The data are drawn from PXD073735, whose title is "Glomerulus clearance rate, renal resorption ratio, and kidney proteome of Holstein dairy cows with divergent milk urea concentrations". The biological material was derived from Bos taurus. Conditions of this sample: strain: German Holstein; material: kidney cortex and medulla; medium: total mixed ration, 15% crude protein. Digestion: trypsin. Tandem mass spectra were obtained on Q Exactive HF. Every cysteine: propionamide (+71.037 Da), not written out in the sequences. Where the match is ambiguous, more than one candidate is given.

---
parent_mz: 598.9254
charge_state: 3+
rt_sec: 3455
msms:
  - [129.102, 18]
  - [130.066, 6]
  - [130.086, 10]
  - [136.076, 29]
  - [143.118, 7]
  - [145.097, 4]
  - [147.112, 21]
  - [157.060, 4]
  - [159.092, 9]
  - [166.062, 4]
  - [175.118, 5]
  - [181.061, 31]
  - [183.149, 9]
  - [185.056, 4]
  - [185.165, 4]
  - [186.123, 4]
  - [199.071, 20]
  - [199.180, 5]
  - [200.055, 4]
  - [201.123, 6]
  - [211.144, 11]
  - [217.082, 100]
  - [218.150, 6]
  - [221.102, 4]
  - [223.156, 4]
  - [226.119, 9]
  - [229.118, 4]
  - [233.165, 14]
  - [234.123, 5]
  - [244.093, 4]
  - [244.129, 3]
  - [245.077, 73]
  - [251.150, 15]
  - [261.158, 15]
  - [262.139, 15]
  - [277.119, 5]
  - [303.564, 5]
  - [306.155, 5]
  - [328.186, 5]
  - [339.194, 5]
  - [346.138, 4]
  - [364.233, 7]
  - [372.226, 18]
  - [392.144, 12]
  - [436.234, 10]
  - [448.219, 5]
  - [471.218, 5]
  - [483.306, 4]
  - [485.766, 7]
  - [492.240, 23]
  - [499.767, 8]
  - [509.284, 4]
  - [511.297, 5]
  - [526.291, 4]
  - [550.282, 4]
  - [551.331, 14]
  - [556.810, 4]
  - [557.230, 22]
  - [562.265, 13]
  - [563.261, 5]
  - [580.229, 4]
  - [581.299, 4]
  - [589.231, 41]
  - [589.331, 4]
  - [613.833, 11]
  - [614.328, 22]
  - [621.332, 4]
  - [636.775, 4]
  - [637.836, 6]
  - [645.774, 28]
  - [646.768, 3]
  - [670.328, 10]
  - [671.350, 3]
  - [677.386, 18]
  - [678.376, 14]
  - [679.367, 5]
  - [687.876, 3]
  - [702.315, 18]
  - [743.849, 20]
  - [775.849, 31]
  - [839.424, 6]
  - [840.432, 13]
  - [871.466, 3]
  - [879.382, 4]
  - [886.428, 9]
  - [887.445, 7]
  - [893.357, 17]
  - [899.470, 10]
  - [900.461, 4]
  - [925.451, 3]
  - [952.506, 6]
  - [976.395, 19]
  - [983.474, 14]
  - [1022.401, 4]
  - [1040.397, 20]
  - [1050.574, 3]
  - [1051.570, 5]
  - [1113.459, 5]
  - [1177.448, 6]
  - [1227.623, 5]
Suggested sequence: DEFLLHM(ox)SEDNWDK
Confidence: secure
Chemical formula: C78H111N19O28S
Monoisotopic mass: 1793.7567 Da
Precursor error: -1.3 ppm
Bonds covered: 10 of 13
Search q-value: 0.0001
Protein: (3R)-3-hydroxyacyl-CoA dehydrogenase (HSD17B8, A0AAF6DLJ3)
Position in protein: 107-120
Stretches of unproven order: D1-E2, S8-D10
Identified fragments:
129.102 → y1-H2O
130.086 → y1-NH3
147.112 → y1
159.092 → immonium W
217.082 → a2
244.129 → y2-H2O
245.077 → b2
262.139 → y2
364.233 → internal-LLH
392.144 → b3
448.219 → y3
557.230 → y9-CH4SO(2+)
562.265 → y4
580.229 → y9-H2O(2+)
589.231 → y9(2+)
645.774 → y10(2+)
702.315 → y11(2+)
743.849 → y12-CH4SO(2+)
775.849 → y12(2+)
893.357 → y7
976.395 → y8-CH4SO
1040.397 → y8
1113.459 → y9-CH4SO
1177.448 → y9
Apparently also in the isolation window: ARKEEDGIVLDLPLYPAHPQK (4+, m/z 598.08): y3 372.226, y4 509.284, b5 614.328, y7 840.432, y9 1050.574